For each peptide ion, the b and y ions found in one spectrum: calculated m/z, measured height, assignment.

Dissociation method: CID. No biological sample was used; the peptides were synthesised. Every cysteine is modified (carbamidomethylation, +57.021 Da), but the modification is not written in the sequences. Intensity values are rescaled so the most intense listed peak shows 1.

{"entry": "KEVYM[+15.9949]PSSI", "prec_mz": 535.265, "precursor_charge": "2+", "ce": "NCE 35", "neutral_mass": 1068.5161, "Mz": [219.134,258.145,306.166,334.160,357.213,382.686,403.219,426.202,469.718,520.277,550.254,667.312,713.317,764.365,812.386,851.397,938.429], "intensity": [0.09,0.01,0.01,0.01,0.11,0.01,1.00,0.05,0.09,0.18,0.16,0.95,0.12,0.01,0.02,0.20,0.15], "label": ["y2","b2","y3","b5 2+","b3","b6 2+","y4","b7 2+","b8 2+","b4","y5","b5","y6","b6","y7","b7","b8"]}

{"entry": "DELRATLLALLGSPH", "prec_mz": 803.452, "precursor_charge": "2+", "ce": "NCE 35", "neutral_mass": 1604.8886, "Mz": [245.077,253.130,340.162,358.161,397.183,400.219,456.761,460.782,492.280,510.267,511.306,514.262,548.822,585.299,605.364,623.351,624.875,633.874,677.390,681.417,686.347,694.388,725.917,745.938,799.431,807.472,912.515,920.556,983.552,1021.604,1092.641,1096.636,1209.720,1248.742,1266.742,1353.774,1361.826,1450.826], "intensity": [0.01,0.23,0.03,0.01,0.12,0.01,0.01,0.01,0.09,0.18,0.04,0.04,0.06,0.02,0.06,0.14,0.06,0.01,0.02,0.77,0.04,0.17,0.01,0.39,0.01,0.02,0.24,0.03,0.38,0.02,0.05,0.46,0.51,0.01,0.20,1.00,0.01,0.04], "label": ["b2","y2","y3","b3","y4","b7 2+","b8 2+","y9 2+","b9 2+","y5","y10 2+","b4","b10 2+","b5","b11 2+","y6","y12 2+","b12 2+","b13 2+","y13 2+","b6","y7","b14 2+","y14 2+","b7","y8","b8","y9","b9","y10","y11","b10","b11","y12","b12","b13","y13","b14"]}

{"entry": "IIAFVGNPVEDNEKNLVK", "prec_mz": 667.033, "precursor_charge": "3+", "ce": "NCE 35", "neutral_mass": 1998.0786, "Mz": [227.175,298.213,301.205,359.265,422.748,445.281,473.308,480.261,544.349,594.317,601.371,601.403,642.843,699.865,715.414,728.376,730.446,763.896,777.910,851.444,877.460,886.963,911.535,926.994,943.505,959.516,1040.578,1088.558,1155.604,1187.627,1269.647,1284.679,1398.690,1398.722], "intensity": [0.05,0.03,0.01,0.01,0.01,0.02,0.01,0.01,0.04,0.01,0.01,0.01,0.01,0.03,0.01,0.26,0.01,0.01,0.14,0.18,0.01,1.00,0.01,0.01,0.03,0.01,0.01,0.01,0.01,0.01,0.01,0.01,0.01,0.01], "label": ["b2","b3","y5 2+","y3","y7 2+","b4","y4","y8 2+","b5","y10 2+","b6","y5","y11 2+","y12 2+","b7","y13 2+","y6","b14 2+","y14 2+","y15 2+","b16 2+","y16 2+","b9","b17 2+","y17 2+","y8","b10","y9","b11","y10","b12","y11","b13","y12"]}

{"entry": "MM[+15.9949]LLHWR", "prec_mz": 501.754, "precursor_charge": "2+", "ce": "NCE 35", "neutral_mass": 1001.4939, "Mz": [175.119,279.083,306.174,361.198,362.716,392.167,436.234,498.257,505.251,611.341,642.310,724.425,828.390,871.461], "intensity": [0.26,0.27,0.04,0.56,0.11,0.43,0.30,0.09,0.02,0.54,0.32,1.00,0.21,0.07], "label": ["y1","b2","y4 2+","y2","y5 2+","b3","y6 2+","y3","b4","y4","b5","y5","b6","y6"]}

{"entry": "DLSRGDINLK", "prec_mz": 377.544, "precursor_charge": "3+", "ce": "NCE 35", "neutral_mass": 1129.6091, "Mz": [147.113,187.624,229.118,236.629,244.166,260.197,265.140,301.679,316.150,322.654,330.190,374.240,408.240,436.217,451.756,472.251,487.324,508.298,529.273,602.351,644.300,659.372,757.384,815.473,871.427], "intensity": [0.01,0.01,0.13,0.01,0.01,0.01,0.01,0.01,0.01,0.01,0.01,0.01,0.02,0.01,1.00,0.13,0.04,0.02,0.01,0.01,0.01,0.01,0.01,0.01,0.01], "label": ["y1","y3 2+","b2","b4 2+","y4 2+","y2","b5 2+","y5 2+","b3","b6 2+","y6 2+","y3","y7 2+","b8 2+","y8 2+","b4","y4","y9 2+","b5","y5","b6","y6","b7","y7","b8"]}

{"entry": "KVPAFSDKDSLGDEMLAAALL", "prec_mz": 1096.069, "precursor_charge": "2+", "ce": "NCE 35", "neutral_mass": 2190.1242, "Mz": [316.223,325.223,387.260,396.261,458.297,538.275,543.329,571.381,623.327,630.361,680.841,702.422,745.362,745.388,781.393,810.882,824.909,831.464,867.424,873.483,898.443,902.943,938.461,946.491,973.980,982.488,988.510,1003.513,1030.522,1075.542,1116.597,1188.626,1203.629,1245.647,1318.656,1360.674,1446.751,1489.717,1561.778,1620.757,1648.810,1733.841,1795.878,1804.879,1866.915,1875.916,1946.953,1963.968], "intensity": [0.01,0.01,0.01,0.01,0.01,0.01,0.02,0.02,0.01,0.01,0.01,0.02,0.06,0.06,0.01,0.01,0.03,0.02,0.06,0.05,0.01,0.19,0.25,0.01,0.68,0.13,0.06,0.01,1.00,0.02,0.01,0.06,0.03,0.01,0.01,0.08,0.03,0.03,0.01,0.02,0.04,0.03,0.01,0.01,0.01,0.01,0.01,0.01], "label": ["y3","b3","y4","b4","y5","b10 2+","b5","y6","b12 2+","b6","b13 2+","y7","b14 2+","b7","y15 2+","b15 2+","y16 2+","y8","b16 2+","b8","y17 2+","b17 2+","b18 2+","y9","b19 2+","y19 2+","b9","y10","b20 2+","b10","y11","b11","y12","b12","y13","b13","y14","b14","y15","b15","y16","b16","y17","b17","y18","b18","b19","y19"]}

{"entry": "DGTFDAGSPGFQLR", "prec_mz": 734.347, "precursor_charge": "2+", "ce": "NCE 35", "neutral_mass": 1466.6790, "Mz": [274.103,288.203,416.262,421.172,431.233,466.751,524.265,536.199,563.330,597.799,607.236,620.352,648.323,664.257,676.833,717.404,751.289,804.436,848.342,861.458,905.364,932.495,1047.522,1052.432,1180.491,1194.590,1293.575,1295.638], "intensity": [0.03,0.03,0.08,0.02,0.01,0.01,0.01,0.07,0.02,0.10,0.12,0.03,0.02,0.08,0.01,1.00,0.31,0.18,0.01,0.43,0.01,0.17,0.17,0.06,0.03,0.03,0.03,0.01], "label": ["b3","y2","y3","b4","y8 2+","y9 2+","y10 2+","b5","y4","y11 2+","b6","y5","y12 2+","b7","y13 2+","y6","b8","y7","b9","y8","b10","y9","y10","b11","b12","y11","b13","y12"]}

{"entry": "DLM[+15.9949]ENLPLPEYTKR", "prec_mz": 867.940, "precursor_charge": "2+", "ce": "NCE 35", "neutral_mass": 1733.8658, "Mz": [303.214,376.154,404.262,453.756,502.282,505.196,558.824,567.325,615.846,619.239,680.367,696.367,732.323,753.885,793.420,810.427,829.376,906.504,942.460,1003.557,1039.513,1116.641,1168.555,1230.684,1331.619,1359.727,1432.667,1506.762,1560.761], "intensity": [0.01,0.02,0.02,0.01,0.01,0.02,0.01,0.06,0.01,0.06,0.01,0.01,0.19,0.07,0.38,0.16,0.04,0.04,0.04,1.00,0.01,0.12,0.01,0.07,0.01,0.04,0.01,0.01,0.01], "label": ["y2","b3","y3","y7 2+","y8 2+","b4","y9 2+","y4","y10 2+","b5","y11 2+","y5","b6","y12 2+","y6","y13 2+","b7","y7","b8","y8","b9","y9","b10","y10","b11","y11","b12","y12","b13"]}

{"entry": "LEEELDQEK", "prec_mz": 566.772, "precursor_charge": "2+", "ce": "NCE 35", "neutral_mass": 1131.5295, "Mz": [243.134,260.124,276.155,316.666,372.177,381.187,404.214,445.709,501.219,510.230,519.241,614.303,632.325,729.330,761.368,857.389,890.410,986.431,1019.453], "intensity": [0.31,0.01,0.02,0.01,0.09,0.01,0.07,0.03,0.11,0.03,0.25,0.09,0.18,0.07,0.22,0.03,1.00,0.04,0.07], "label": ["b2","y4 2+","y2","y5 2+","b3","y6 2+","y3","y7 2+","b4","y8 2+","y4","b5","y5","b6","y6","b7","y7","b8","y8"]}

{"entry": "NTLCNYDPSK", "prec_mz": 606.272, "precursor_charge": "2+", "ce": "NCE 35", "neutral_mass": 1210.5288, "Mz": [216.098,234.145,305.148,329.182,331.198,362.169,442.184,446.225,489.213,498.726,549.250,609.288,723.331,766.319,881.346,883.361,978.399,996.445,1065.431,1097.493], "intensity": [0.20,0.04,0.01,0.15,0.59,0.01,0.03,0.29,0.10,0.29,0.15,0.01,0.28,0.13,0.45,1.00,0.01,0.69,0.04,0.01], "label": ["b2","y2","y5 2+","b3","y3","y6 2+","y7 2+","y4","b4","y8 2+","y9 2+","y5","y6","b6","b7","y7","b8","y8","b9","y9"]}

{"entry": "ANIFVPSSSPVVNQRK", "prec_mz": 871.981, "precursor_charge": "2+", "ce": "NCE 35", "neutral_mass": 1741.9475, "Mz": [299.171,303.214,431.272,446.240,464.272,507.788,545.308,545.315,551.304,599.831,642.361,644.384,649.365,722.899,729.393,743.452,779.441,816.425,836.462,840.505,903.457,927.537,1000.510,1014.569,1099.578,1101.601,1198.647,1198.654,1297.722,1312.690,1440.748,1444.791,1557.875,1596.849], "intensity": [0.04,0.01,0.01,0.05,0.01,0.01,0.13,0.13,0.01,0.20,0.01,0.03,0.07,0.08,0.01,0.01,0.04,0.01,0.02,0.16,0.01,0.05,0.01,0.03,0.01,0.02,1.00,1.00,0.05,0.01,0.01,0.02,0.01,0.01], "label": ["b3","y2","y3","b4","y8 2+","y9 2+","b5","y4","y10 2+","y11 2+","b6","y5","y12 2+","y13 2+","b7","y6","y14 2+","b8","y15 2+","y7","b9","y8","b10","y9","b11","y10","b12","y11","y12","b13","b14","y13","y14","b15"]}

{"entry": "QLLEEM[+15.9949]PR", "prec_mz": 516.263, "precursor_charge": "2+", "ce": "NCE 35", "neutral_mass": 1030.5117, "Mz": [175.119,242.150,272.172,339.150,355.234,395.692,419.207,452.234,548.250,613.319,677.292,760.355,790.376,857.407,903.460], "intensity": [0.03,0.15,0.47,0.11,0.13,0.55,0.48,0.04,1.00,0.04,0.95,0.03,0.57,0.01,0.01], "label": ["y1","b2","y2","y5 2+","b3","y6 2+","y3","y7 2+","y4","b5","y5","b6","y6","b7","y7"]}

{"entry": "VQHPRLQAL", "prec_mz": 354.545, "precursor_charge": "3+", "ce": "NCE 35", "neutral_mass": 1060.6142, "Mz": [132.102,183.100,203.139,228.134,309.677,331.198,349.221,365.193,366.219,417.751,430.248,444.282,462.246,465.767,481.780,600.383,618.347,697.436,731.431,859.490], "intensity": [0.06,0.01,0.02,0.01,0.01,0.01,0.08,0.02,0.01,0.01,0.09,0.01,0.01,1.00,0.03,0.01,0.01,0.01,0.01,0.01], "label": ["y1","b3 2+","y2","b2","b5 2+","y3","y6 2+","b3","b6 2+","y7 2+","b7 2+","y4","b4","b8 2+","y8 2+","y5","b5","y6","b6","b7"]}

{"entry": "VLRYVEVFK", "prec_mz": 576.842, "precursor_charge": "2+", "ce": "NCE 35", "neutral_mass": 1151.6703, "Mz": [213.160,261.650,294.181,311.184,316.200,369.261,380.721,393.250,430.255,470.766,522.292,527.308,532.324,621.361,631.393,760.435,784.424,859.504,940.525,1006.572,1053.609], "intensity": [0.01,0.01,0.31,0.01,0.01,0.05,0.02,0.27,0.02,0.02,0.06,0.02,0.03,0.02,0.11,0.83,0.08,1.00,0.02,0.69,0.01], "label": ["b2","y4 2+","y2","y5 2+","b5 2+","b3","b6 2+","y3","b7 2+","y7 2+","y4","y8 2+","b4","y5","b5","b6","y6","b7","y7","b8","y8"]}